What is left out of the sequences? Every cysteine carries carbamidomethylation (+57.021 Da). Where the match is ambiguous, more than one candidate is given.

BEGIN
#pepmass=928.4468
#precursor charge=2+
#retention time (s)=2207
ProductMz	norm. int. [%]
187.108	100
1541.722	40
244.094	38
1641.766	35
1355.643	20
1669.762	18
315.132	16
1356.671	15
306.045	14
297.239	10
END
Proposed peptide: ENADYVGEKFAEEARK 60%; anything else 40%
Precursor neutral mass: 1854.879 Da
Peak annotations:
ion	m/z
b_2+	244.094
b_3+	315.132

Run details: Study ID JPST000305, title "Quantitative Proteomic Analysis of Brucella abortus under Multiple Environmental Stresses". Source species: Brucella abortus. Sample conditions: strain: 104-M; material: cells. The digest was prepared with trypsin. Spectra from Q Exactive.